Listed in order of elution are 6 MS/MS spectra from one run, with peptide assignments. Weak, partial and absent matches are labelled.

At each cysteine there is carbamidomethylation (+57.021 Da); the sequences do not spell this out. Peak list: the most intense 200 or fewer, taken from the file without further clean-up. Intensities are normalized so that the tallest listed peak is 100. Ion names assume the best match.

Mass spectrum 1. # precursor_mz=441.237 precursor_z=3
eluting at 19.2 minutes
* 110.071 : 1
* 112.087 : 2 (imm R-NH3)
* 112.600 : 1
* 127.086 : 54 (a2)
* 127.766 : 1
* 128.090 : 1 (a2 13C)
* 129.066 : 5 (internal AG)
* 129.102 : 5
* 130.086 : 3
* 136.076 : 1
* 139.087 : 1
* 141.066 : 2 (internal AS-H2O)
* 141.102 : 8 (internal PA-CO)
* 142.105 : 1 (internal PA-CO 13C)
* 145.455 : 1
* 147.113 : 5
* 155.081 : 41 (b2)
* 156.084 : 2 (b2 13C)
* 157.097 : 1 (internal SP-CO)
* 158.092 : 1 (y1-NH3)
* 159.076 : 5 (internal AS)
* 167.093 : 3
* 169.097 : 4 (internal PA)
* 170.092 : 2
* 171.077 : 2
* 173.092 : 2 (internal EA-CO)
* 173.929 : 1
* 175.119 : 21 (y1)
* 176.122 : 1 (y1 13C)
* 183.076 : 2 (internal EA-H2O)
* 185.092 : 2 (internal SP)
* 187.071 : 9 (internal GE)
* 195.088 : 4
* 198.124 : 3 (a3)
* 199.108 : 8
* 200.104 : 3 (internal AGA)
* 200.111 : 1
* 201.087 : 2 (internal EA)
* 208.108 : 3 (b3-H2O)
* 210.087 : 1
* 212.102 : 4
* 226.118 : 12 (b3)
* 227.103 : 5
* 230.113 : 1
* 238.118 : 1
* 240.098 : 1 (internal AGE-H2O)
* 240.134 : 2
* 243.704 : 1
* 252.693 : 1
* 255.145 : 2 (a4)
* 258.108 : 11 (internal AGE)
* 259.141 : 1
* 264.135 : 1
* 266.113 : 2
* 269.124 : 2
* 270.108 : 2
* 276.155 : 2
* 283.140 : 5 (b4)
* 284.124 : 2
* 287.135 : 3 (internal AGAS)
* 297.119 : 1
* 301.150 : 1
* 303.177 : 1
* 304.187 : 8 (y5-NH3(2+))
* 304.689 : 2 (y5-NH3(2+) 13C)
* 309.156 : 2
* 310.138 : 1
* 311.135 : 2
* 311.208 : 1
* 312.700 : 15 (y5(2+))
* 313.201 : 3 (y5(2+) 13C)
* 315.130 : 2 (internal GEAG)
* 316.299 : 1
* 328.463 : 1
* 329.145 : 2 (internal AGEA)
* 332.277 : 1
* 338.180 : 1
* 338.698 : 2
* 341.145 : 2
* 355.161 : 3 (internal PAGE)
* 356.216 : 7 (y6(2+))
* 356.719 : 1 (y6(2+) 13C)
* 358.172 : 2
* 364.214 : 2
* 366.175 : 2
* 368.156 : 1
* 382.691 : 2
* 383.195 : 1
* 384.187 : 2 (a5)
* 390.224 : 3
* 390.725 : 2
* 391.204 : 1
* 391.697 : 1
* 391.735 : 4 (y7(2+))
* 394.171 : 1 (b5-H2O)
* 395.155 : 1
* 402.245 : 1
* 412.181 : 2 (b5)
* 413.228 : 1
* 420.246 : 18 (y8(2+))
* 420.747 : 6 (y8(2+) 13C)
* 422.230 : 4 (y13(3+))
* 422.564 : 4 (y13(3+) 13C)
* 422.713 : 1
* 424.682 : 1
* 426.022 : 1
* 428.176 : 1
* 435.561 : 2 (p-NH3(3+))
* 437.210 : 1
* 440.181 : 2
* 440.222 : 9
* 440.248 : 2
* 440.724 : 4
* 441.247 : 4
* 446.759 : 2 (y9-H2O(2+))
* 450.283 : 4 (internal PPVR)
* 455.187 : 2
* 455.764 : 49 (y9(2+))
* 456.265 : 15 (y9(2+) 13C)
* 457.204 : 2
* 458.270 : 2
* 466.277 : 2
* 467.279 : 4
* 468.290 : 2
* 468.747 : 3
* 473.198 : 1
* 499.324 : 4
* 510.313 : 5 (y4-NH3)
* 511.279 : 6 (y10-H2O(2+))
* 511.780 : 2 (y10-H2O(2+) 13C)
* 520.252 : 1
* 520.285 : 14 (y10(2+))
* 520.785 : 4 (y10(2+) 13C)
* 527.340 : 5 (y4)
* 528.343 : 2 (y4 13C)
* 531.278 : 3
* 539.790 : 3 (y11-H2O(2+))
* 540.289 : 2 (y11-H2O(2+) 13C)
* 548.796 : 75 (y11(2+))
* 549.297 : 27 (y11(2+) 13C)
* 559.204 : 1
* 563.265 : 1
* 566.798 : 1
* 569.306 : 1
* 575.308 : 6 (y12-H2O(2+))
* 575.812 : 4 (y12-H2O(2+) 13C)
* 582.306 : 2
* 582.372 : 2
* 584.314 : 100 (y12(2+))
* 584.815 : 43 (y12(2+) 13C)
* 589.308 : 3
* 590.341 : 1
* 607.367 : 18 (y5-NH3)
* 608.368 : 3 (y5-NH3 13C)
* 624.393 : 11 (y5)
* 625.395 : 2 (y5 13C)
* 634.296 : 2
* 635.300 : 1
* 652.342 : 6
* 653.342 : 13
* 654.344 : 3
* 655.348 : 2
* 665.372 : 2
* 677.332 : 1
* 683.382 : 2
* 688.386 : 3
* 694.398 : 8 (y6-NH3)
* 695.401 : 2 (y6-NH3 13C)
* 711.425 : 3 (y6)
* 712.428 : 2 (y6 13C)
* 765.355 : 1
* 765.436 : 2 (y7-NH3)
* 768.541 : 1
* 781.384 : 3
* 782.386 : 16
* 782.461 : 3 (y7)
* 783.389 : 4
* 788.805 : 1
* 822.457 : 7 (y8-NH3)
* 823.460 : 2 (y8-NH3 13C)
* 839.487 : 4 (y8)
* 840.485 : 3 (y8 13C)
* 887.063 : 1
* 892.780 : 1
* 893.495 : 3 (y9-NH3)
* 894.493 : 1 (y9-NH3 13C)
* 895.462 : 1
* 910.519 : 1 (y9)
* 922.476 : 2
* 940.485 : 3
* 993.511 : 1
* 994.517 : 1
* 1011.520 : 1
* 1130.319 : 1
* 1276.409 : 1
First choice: GPAGEAGASPPVRR (prob. 99%)
Modifications: none
Theoretical neutral mass: 1320.6898 Da
Matched intensity: 76%

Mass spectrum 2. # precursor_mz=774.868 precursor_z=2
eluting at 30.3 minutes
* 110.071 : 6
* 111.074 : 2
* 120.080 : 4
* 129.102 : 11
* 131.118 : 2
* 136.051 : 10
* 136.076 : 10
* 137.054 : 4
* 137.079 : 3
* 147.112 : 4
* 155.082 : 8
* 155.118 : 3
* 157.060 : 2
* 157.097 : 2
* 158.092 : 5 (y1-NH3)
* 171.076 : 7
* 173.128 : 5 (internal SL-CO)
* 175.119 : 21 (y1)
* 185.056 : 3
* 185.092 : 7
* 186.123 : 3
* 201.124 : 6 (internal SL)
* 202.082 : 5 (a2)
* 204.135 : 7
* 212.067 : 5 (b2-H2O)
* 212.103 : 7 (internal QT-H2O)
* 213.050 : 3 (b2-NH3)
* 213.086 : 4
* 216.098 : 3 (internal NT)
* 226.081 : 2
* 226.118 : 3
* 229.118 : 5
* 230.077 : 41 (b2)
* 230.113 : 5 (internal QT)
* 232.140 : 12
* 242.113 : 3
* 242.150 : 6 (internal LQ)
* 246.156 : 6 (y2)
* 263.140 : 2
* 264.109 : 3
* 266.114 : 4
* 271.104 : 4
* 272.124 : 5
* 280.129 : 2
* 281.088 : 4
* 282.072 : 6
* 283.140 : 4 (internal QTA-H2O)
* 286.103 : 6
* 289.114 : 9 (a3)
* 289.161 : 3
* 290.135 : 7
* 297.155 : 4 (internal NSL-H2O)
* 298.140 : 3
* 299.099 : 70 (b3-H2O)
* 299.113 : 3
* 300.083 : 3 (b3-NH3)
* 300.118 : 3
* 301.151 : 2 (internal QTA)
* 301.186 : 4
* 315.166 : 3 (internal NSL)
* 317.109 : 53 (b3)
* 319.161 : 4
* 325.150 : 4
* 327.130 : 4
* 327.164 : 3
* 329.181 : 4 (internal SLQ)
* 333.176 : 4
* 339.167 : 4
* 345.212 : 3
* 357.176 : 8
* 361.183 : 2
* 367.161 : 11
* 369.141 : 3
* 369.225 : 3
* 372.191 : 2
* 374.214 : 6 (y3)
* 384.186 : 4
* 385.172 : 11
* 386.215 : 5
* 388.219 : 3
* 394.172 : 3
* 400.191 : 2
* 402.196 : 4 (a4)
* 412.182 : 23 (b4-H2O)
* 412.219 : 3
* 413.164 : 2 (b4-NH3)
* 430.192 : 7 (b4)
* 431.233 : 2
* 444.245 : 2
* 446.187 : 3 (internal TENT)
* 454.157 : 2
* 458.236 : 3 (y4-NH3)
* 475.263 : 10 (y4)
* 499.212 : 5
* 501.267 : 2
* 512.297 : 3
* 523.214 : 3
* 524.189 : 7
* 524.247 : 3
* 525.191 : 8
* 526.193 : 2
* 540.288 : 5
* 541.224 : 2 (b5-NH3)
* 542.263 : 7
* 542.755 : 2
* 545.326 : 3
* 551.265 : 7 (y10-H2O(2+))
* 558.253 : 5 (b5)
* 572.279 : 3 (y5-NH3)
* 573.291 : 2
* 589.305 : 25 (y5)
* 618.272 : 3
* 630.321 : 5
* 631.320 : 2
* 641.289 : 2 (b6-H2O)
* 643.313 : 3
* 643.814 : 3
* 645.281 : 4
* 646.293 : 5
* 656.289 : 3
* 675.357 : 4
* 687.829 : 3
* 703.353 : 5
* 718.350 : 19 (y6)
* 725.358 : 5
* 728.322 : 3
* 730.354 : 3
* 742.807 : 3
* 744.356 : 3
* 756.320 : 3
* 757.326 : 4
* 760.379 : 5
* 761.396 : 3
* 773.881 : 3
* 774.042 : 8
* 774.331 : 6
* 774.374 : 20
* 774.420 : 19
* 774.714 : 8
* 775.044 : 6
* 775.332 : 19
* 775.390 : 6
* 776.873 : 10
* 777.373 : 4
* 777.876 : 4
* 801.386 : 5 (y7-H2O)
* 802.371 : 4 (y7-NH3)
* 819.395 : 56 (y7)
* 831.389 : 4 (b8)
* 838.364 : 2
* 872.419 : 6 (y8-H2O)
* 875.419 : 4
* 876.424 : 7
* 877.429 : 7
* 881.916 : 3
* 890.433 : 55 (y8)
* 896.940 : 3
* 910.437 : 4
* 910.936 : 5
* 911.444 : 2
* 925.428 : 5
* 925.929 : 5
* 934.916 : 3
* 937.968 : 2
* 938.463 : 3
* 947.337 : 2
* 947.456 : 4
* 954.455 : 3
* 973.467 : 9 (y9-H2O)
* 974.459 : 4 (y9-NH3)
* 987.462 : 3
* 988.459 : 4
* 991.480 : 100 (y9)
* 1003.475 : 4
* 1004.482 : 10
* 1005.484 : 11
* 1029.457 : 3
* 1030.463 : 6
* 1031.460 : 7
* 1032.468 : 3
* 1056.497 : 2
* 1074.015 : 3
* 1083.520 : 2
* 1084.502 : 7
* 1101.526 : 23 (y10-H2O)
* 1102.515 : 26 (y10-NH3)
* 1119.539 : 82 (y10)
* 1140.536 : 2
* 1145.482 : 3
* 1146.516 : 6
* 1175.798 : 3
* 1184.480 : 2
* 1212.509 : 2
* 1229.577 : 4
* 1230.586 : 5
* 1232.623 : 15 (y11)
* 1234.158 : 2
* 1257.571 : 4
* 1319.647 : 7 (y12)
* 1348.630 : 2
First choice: N(deam)NSLQTATENTQAR (prob. 75%) or NN(deam)SLQTATENTQAR (prob. 25%)

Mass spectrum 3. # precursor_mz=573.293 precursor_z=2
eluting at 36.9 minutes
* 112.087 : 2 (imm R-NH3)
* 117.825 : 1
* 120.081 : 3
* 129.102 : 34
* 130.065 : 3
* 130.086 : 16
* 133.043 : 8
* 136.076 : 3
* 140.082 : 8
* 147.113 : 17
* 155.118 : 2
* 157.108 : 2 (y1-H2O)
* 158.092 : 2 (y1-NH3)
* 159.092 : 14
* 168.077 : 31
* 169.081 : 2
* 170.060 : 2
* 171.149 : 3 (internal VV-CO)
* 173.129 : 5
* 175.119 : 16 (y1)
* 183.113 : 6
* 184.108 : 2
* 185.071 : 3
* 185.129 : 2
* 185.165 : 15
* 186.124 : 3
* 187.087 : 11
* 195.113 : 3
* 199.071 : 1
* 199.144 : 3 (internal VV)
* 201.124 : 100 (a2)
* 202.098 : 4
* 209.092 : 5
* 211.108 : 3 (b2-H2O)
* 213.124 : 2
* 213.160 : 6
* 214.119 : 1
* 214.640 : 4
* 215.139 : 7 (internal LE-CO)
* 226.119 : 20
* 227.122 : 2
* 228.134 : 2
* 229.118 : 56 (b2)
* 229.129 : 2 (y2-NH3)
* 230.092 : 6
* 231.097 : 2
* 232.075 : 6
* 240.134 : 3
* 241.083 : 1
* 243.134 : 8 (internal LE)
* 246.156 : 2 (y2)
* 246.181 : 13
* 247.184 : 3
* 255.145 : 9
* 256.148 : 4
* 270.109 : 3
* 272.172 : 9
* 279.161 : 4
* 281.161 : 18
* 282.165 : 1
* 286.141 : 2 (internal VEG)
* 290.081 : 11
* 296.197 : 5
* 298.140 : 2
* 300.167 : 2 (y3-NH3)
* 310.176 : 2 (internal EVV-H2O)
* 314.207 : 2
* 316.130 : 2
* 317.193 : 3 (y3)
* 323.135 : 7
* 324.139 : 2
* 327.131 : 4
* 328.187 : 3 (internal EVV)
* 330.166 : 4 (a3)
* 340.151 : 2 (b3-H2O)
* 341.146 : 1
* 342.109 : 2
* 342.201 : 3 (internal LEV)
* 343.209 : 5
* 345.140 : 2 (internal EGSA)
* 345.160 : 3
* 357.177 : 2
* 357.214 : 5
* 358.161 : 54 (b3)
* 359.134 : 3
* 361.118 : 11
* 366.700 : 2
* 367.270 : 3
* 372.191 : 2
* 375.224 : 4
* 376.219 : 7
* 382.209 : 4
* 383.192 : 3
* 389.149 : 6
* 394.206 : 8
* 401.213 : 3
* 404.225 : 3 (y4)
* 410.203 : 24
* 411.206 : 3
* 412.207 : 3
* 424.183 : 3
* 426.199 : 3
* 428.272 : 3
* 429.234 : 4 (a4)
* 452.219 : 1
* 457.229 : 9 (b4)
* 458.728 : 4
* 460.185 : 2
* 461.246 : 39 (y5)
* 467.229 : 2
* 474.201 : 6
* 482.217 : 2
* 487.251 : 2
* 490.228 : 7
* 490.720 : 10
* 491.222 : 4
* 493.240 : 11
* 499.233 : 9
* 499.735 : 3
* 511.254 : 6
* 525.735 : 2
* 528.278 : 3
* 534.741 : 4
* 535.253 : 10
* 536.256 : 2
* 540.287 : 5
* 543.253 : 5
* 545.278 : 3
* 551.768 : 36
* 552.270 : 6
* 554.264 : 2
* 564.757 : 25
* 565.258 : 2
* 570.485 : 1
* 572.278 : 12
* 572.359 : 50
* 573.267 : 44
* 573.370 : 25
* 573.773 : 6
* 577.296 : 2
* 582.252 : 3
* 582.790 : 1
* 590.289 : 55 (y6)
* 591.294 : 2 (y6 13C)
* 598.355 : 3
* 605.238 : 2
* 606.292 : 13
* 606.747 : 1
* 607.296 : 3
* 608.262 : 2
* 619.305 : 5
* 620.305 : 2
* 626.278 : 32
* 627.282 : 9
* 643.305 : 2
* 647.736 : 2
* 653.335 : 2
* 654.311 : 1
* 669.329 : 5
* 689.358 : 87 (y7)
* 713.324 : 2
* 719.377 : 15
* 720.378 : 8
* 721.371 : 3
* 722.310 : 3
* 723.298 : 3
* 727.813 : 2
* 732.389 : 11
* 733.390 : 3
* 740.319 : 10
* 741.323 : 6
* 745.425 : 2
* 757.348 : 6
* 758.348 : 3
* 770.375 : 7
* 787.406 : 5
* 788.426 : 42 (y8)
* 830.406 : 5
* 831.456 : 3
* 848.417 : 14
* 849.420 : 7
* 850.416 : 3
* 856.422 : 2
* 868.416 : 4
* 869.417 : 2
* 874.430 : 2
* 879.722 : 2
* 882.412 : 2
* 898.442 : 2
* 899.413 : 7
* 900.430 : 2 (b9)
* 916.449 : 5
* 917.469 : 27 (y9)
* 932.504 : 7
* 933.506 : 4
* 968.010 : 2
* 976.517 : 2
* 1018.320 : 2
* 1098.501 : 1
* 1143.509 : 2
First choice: DLEVVEGSAAR (prob. 90%)
Modifications: none
Theoretical neutral mass: 1144.5724 Da
Matched intensity: 35%

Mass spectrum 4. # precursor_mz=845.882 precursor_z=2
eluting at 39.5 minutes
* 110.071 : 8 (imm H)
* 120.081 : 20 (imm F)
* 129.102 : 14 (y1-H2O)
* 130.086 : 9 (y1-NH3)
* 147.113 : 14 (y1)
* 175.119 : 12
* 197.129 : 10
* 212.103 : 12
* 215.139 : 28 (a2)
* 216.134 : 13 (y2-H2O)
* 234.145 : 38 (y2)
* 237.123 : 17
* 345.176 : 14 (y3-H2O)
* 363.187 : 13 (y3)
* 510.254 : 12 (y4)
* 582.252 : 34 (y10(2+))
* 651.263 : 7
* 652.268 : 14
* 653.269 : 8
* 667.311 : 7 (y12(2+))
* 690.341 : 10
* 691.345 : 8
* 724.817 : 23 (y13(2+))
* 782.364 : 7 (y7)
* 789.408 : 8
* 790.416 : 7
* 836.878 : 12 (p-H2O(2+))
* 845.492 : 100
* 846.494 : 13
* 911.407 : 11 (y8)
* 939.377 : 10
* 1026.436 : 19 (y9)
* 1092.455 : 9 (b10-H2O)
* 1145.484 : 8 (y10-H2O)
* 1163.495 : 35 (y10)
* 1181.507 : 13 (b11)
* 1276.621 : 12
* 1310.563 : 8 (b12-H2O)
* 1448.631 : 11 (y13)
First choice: EIN(deam)GIHDESNAFESK (prob. 99%)
Modifications: deamidation on N3
Theoretical neutral mass: 1689.7482 Da
Matched intensity: 60%

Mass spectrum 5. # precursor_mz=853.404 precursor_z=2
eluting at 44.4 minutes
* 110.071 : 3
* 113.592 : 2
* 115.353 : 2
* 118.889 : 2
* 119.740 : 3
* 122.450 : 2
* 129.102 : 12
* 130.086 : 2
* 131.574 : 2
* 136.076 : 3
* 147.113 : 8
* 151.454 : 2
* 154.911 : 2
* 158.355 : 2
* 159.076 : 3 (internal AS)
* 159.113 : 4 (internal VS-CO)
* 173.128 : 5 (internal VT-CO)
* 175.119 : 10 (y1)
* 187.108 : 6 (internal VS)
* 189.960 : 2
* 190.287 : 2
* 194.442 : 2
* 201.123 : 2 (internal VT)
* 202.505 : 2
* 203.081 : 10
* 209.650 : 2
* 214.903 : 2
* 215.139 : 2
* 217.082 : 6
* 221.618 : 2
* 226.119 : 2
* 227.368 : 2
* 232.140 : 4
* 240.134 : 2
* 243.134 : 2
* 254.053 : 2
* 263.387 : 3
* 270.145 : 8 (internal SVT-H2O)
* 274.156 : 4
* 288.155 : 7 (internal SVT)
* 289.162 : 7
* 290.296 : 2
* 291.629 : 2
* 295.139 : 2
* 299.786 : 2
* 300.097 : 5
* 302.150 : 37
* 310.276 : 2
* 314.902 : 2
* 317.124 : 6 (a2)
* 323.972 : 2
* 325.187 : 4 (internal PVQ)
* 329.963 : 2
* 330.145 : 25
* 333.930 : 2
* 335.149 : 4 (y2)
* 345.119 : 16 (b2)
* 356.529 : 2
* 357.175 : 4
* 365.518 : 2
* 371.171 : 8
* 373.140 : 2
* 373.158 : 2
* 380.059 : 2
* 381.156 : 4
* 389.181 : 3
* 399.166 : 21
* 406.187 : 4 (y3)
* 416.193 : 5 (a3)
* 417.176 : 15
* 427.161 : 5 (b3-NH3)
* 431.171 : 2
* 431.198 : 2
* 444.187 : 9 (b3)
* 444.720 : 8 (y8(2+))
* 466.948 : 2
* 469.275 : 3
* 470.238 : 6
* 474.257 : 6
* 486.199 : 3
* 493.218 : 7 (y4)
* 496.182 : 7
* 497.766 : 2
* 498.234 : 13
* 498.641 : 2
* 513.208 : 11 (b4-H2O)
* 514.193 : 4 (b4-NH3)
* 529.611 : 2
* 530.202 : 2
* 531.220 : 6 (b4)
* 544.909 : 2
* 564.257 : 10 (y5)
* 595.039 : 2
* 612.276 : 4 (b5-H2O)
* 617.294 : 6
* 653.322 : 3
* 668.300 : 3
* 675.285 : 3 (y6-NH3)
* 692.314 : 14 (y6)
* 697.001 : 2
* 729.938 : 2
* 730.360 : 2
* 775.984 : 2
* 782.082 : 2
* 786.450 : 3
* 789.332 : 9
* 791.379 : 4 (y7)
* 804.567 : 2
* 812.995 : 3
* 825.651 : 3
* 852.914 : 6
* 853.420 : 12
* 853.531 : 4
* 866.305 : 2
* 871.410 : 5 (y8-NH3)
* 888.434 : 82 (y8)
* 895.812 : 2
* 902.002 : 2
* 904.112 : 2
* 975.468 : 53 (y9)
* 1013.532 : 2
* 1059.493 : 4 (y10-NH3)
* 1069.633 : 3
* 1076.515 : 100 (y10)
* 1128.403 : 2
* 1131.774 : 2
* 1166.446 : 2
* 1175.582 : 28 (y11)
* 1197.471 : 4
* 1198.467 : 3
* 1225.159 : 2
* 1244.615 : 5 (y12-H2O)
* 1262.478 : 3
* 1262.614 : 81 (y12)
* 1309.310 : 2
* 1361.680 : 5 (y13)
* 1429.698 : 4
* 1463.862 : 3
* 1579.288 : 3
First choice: (carb)-N(deam)WVSVTSPVQASACR (prob. 99%)
Modifications: carbamylation on the N-terminus and deamidation on N1
Theoretical neutral mass: 1704.7890 Da
Matched intensity: 55%

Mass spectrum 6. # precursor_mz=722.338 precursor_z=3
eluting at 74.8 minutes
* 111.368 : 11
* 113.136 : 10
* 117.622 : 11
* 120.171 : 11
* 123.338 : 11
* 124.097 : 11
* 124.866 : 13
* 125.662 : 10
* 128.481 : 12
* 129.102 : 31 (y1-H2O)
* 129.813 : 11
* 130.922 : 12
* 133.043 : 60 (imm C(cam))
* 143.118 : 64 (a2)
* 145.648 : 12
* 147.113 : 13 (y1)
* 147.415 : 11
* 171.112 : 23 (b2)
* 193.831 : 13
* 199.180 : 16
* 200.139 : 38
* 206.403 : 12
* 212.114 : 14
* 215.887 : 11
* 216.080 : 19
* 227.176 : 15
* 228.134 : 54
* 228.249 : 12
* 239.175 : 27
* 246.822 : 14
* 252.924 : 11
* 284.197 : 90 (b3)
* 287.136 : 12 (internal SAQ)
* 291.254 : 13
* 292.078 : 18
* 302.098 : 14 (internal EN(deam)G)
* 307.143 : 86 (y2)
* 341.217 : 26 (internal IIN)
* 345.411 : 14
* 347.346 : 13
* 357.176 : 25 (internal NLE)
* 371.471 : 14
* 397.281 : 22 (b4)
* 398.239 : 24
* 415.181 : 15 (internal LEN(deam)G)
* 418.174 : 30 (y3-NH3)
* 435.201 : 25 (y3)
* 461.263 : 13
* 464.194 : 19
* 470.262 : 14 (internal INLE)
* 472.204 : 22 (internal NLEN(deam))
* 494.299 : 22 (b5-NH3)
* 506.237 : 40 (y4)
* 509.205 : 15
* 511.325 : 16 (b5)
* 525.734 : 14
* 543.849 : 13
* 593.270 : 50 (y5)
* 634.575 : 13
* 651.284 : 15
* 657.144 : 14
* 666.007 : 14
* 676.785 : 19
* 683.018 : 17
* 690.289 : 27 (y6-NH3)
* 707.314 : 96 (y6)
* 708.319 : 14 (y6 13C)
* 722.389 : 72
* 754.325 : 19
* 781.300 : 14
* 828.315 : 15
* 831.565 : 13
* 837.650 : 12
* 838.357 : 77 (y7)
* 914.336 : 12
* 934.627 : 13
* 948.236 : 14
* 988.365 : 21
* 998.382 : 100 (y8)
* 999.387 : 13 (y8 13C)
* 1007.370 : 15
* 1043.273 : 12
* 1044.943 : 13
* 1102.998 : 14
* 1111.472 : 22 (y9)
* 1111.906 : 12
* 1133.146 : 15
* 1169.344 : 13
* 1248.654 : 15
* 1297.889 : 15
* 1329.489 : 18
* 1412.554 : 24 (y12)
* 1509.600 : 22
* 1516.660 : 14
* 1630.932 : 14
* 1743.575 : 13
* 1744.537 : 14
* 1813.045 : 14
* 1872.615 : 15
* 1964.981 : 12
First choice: GIIINLEN(deam)GELCMNSAQCK (prob. 99%)
Modifications: deamidation on N8
Theoretical neutral mass: 2163.9963 Da
Matched intensity: 49%

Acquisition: Origin (species): Homo sapiens. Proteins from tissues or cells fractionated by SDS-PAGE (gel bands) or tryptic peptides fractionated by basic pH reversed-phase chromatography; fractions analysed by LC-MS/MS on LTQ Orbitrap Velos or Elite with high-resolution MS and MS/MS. Experimental condition: clinical group: histologically normal; time: adult; material: pancreas; extract: basic reversed-phase peptide fractionation; method: basic reversed-phase fractionation, LTQ Orbitrap Elite; fraction: 14. Peptides were produced with trypsin as the protease. The peptide ions were fragmented by HCD.